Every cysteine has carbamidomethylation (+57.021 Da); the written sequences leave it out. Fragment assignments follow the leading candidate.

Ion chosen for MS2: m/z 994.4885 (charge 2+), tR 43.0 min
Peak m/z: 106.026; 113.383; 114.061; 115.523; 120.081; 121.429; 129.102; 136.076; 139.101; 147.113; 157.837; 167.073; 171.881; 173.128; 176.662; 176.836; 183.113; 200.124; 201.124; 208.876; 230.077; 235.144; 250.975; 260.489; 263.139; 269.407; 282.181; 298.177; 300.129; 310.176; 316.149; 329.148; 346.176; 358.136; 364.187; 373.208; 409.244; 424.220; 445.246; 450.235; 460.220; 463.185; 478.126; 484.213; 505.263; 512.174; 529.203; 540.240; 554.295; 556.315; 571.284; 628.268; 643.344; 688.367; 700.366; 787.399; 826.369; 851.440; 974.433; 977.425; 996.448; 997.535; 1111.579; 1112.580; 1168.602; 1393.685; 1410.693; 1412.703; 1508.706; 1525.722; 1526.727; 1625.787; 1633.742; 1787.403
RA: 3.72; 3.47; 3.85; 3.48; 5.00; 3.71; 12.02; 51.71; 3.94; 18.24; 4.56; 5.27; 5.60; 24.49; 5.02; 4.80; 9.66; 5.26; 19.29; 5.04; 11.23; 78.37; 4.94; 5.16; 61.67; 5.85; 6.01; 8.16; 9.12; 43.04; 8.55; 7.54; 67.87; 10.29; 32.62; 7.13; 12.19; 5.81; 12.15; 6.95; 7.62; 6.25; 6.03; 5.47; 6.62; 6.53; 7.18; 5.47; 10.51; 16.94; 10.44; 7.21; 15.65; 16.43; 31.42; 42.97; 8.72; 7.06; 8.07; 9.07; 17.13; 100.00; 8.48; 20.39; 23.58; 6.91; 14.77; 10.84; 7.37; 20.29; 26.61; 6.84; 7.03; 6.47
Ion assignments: immonium F (120.081), y1-H2O (129.102), immonium Y (136.076), y1 (147.113), internal VT-CO (173.128), internal VT-H2O (183.113), internal VT (201.124), internal DN (230.077), a2 (235.144), b2 (263.139), internal PLS (298.177), internal NQG (300.129), y2 (310.176), internal TVD (316.149), internal VDN (329.148), b3-H2O (346.176), internal DNQ (358.136), b3 (364.187), y3 (409.244), b4-H2O (445.246), y4 (556.315), y5 (643.344), y6 (700.366), y7 (787.399), y9 (997.535), y10 (1111.579), y11 (1168.602), y13-NH3 (1393.685), y13 (1410.693), y14-NH3 (1508.706), y14 (1525.722), y14 iso1 (1526.727)
Best candidate: YVTVDNQGNPLSGSFVYK
P(correct): 99%
Chemical formula: C90H134N22O29; Calculated mass: 1986.9687 Da; Precursor error: -3.1 ppm; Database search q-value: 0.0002; Peptide ends: one end was not made by the enzyme; Stretches of unproven order: Y1-V2, N6-Q7, P10-L11

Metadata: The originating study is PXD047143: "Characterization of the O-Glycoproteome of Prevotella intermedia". The sample was prepared from Prevotella intermedia ATCC 25611 = DSM 20706. Recorded for this sample: strain: ATCC 25611. Protein cleavage by trypsin. These spectra were measured on Orbitrap Fusion Lumos.